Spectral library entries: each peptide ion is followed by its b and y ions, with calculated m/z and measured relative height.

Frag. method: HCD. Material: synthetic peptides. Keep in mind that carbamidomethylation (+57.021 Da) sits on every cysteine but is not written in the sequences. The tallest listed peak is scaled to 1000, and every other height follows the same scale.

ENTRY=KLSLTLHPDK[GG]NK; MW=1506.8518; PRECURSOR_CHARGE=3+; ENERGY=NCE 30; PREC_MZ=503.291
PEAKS
	147.113;50 y_1
	242.186;50 b_2
	261.156;40 y_2
	329.218;10 b_3
	358.190;380 y_5++
	397.250;160 b_7++
	426.720;120 y_6++
	442.302;10 b_4
	483.262;30 y_7++
	503.294;1000 y_3
	533.786;110 y_8++
	543.350;30 b_5
	590.328;100 y_9++
	618.321;80 y_4
	633.844;840 y_10++
	656.434;170 b_6
	681.380;90 b_11++
	690.386;620 y_11++
	715.373;860 y_5
	793.493;90 b_7
	852.432;130 y_6
	965.516;40 y_7
	1066.564;40 y_8

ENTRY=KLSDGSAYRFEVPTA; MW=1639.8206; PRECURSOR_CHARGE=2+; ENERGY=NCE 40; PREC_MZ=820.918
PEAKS
	191.103;692 y_2
	242.186;308 b_2
	288.155;1000 y_3
	329.218;115 b_3
	387.224;77 y_4
	444.245;154 b_4
	627.809;115 b_11++
	663.335;38 y_6
	819.436;115 y_7
	822.399;77 b_8
	982.499;154 y_8
	1053.536;154 y_9
	1125.569;77 b_10
	1140.568;115 y_10
	1197.590;808 y_11
	1254.611;462 b_11
	1312.617;77 y_12
	1353.680;38 b_12
	1399.649;423 y_13
	1512.733;77 y_14

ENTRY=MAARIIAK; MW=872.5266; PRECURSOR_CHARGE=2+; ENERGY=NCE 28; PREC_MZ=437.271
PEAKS
	147.113;540 y_1
	203.085;140 b_2
	218.150;430 y_2
	272.157;50 b_5++
	328.699;40 b_6++
	331.234;50 y_3
	364.218;20 b_7++
	371.750;110 y_7++
	430.223;90 b_4
	543.307;220 b_5
	656.391;650 b_6
	671.456;370 y_6
	727.428;1000 b_7
	742.493;540 y_7

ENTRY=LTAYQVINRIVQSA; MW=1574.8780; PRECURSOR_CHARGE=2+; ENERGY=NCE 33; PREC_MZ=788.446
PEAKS
	177.087;221 y_2
	215.139;384 b_2
	286.176;163 b_3
	305.146;244 y_3
	404.214;81 y_4
	449.239;116 b_4
	530.301;407 b_9++
	577.298;151 b_5
	673.399;198 y_6
	676.366;93 b_6
	787.442;500 y_7
	789.451;314 b_7
	900.526;1000 y_8
	999.595;802 y_9
	1059.595;244 b_9
	1127.653;698 y_10
	1172.679;209 b_10
	1271.747;442 b_11
	1290.716;221 y_11
	1361.754;209 y_12

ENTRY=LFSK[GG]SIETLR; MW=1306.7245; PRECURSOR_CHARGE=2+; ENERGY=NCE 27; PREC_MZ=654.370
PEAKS
	175.119;300 y_1
	261.160;310 b_2
	348.192;70 b_3
	389.251;170 y_3
	480.777;130 y_7++
	518.293;220 y_4
	524.293;880 y_8++
	590.330;100 b_4
	597.828;610 y_9++
	631.377;190 y_5
	718.409;870 y_6
	960.547;210 y_7
	1047.579;1000 y_8

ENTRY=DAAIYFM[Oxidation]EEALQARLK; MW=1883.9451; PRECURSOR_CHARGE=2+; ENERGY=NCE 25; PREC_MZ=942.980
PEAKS
	147.113;286 y_1
	187.071;286 b_2
	258.108;1000 b_3
	260.197;143 y_2
	371.193;857 b_4
	487.335;286 y_4
	534.256;428 b_5
	615.394;286 y_5
	676.356;428 y_11++
	728.478;143 y_6
	757.887;1000 y_12++
	814.429;571 y_13++
	849.948;428 y_14++
	885.466;286 y_15++
	1057.600;286 y_9
	1204.635;428 y_10
	1351.704;428 y_11
	1514.767;286 y_12

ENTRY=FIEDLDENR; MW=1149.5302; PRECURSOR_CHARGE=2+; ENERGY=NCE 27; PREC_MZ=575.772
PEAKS
	175.119;20 y_1
	261.160;350 b_2
	289.162;60 y_2
	390.202;40 b_3
	418.204;90 y_3
	502.238;30 y_8++
	505.229;50 b_4
	533.231;170 y_4
	646.315;160 y_5
	761.342;270 y_6
	890.385;1000 y_7
	1003.469;60 y_8

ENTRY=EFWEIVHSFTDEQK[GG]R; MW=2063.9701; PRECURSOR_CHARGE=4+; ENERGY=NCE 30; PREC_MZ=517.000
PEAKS
	175.119;610 y_1
	277.118;220 b_2
	337.683;140 y_4++
	395.196;110 y_5++
	417.257;880 y_2
	421.202;160 y_9+++
	445.720;160 y_6++
	454.225;220 y_10+++
	463.198;90 b_3
	491.920;400 y_11+++
	534.934;240 y_12+++
	545.315;1000 y_3
	562.770;90 y_8++
	596.960;320 y_13+++
	631.300;910 y_9++
	674.358;570 y_4
	680.834;640 y_10++
	737.376;890 y_11++
	789.385;560 y_5
	801.897;940 y_12++
	890.433;440 y_6
	1037.501;210 y_7
	1124.533;240 y_8

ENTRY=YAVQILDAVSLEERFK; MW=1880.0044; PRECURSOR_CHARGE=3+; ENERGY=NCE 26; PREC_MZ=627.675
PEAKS
	147.113;20 y_1
	235.108;740 b_2
	334.176;120 b_3
	450.282;30 y_3
	454.745;40 y_7++
	462.235;80 b_4
	504.280;30 y_8++
	539.798;60 y_9++
	575.319;40 b_5
	579.325;40 y_4
	597.312;120 y_10++
	653.854;440 y_11++
	708.367;70 y_5
	710.396;770 y_12++
	774.425;880 y_13++
	821.452;50 y_6
	823.959;1000 y_14++
	859.478;390 y_15++
	874.467;30 b_8
	908.484;200 y_7
	1007.552;50 y_8
	1078.589;50 y_9
	1193.616;60 y_10
	1306.700;40 y_11

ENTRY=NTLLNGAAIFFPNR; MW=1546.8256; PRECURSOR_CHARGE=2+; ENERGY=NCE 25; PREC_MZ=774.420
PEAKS
	175.119;60 y_1
	216.098;370 b_2
	289.162;20 y_2
	329.182;640 b_3
	386.215;810 y_3
	442.266;260 b_4
	533.283;610 y_4
	556.309;80 b_5
	610.333;40 y_11++
	613.330;40 b_6
	666.875;70 y_12++
	680.352;710 y_5
	684.367;80 b_7
	755.405;70 b_8
	793.436;400 y_6
	864.473;500 y_7
	868.489;100 b_9
	935.510;180 y_8
	992.531;640 y_9
	1015.557;80 b_10
	1106.574;1000 y_10
	1162.625;70 b_11
	1219.658;540 y_11
	1332.742;100 y_12

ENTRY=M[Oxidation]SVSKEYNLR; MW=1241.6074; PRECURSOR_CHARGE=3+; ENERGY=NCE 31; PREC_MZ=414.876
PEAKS
	175.119;240 y_1
	235.075;80 b_2
	283.158;10 y_4++
	288.203;300 y_2
	334.143;50 b_3
	402.246;420 y_3
	411.727;260 y_6++
	455.243;790 y_7++
	504.777;140 y_8++
	548.293;230 y_9++
	565.309;660 y_4
	678.313;10 b_6
	694.352;1000 y_5
	822.447;160 y_6
	909.479;310 y_7

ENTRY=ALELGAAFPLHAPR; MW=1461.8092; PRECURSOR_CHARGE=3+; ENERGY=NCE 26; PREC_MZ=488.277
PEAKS
	175.119;50 y_1
	185.128;540 b_2
	272.172;80 y_2
	314.171;430 b_3
	343.209;80 y_3
	345.706;320 y_6++
	419.240;190 y_7++
	427.255;70 b_4
	454.759;240 y_8++
	480.268;110 y_4
	490.277;210 y_9++
	518.788;1000 y_10++
	575.330;400 y_11++
	593.352;50 y_5
	639.851;490 y_12++
	690.405;690 y_6
	837.473;160 y_7
	908.510;90 y_8
	1036.569;50 y_10